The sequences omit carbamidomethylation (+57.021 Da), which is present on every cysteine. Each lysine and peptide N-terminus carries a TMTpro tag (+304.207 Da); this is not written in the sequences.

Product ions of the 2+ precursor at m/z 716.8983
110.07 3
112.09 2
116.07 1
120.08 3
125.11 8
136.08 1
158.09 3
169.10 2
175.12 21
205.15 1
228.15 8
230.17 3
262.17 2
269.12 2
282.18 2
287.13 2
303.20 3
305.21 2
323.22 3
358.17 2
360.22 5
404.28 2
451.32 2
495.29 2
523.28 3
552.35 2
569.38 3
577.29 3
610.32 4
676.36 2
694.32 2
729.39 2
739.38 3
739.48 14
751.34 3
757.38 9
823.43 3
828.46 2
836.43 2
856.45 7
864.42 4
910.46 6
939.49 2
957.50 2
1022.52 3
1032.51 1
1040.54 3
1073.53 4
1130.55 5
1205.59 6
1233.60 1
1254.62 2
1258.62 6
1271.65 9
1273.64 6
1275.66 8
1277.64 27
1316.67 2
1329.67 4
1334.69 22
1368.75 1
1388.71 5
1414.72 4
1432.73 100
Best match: NCDGIPALIR
Confidence in the match: 90%
Other possibilities: -
Mods: only the fixed ones
Molecular formula: C55[13C]7H106N16[15N]2O18S
Mass error: -0.6 ppm
Matched intensity: 15%
Bond coverage: 5 of 9
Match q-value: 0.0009
Protein: Armadillo repeat protein deleted in velo-cardio-facial syndrome isoform X1 (ARVCF, A0A9F5MR08)
Species: Python bivittatus
Neutral mass: 1431.782 Da
Fragment assignments: 175.12 = y1 | 569.38 = y5 | 739.48 = y7 | 694.32 = b3 | 751.34 = b4 | 864.42 = b5 | 1032.51 = b7 | 158.09 = y1-NH3 | 552.35 = y5-NH3 | 836.43 = a5 | 112.09 = imm. R-NH3 | 305.21 = intact tag

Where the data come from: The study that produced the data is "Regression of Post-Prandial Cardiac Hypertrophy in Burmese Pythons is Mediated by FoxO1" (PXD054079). Sample species: Python bivittatus. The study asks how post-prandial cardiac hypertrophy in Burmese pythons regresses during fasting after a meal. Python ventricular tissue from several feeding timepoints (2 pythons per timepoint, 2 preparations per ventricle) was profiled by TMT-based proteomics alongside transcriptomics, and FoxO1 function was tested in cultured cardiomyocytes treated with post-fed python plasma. Digestion was done with trypsin. Data were collected on Q Exactive HF-X. Fragments with a clear isotope pattern were recalculated as singly charged ions.